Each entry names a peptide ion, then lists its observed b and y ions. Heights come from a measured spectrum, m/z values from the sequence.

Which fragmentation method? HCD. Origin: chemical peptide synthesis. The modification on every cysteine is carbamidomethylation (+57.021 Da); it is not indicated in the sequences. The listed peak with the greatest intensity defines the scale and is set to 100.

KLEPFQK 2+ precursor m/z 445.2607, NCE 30
147.113 27% <y1>
242.186 8% <b2>
275.171 19% <y2>
371.229 21% <b3>
422.240 11% <y3>
468.282 8% <b4>
519.293 100% <y4>
615.350 21% <b5>
648.335 33% <y5>
743.409 10% <b6>
761.419 64% <y6>

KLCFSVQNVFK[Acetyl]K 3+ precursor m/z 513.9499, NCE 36
147.113 48% <y1>
159.113 4% <y2^2>
242.186 13% <b2>
282.181 6% <y4^2>
317.218 100% <y2>
318.662 5% <b5^2>
402.217 22% <b3>
464.287 97% <y3>
489.247 5% <b8^2>
549.285 21% <b4>
563.355 26% <y4>
636.317 58% <b5>
677.398 55% <y5>
735.386 45% <b6>
805.457 13% <y6>
863.444 13% <b7>
977.487 11% <b8>

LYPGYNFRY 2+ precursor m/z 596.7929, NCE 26
277.155 5% <b2>
458.719 100% <y7^2>
540.251 3% <y8^2>
599.294 2% <y4>
762.357 3% <y5>
819.378 6% <y6>
916.431 31% <y7>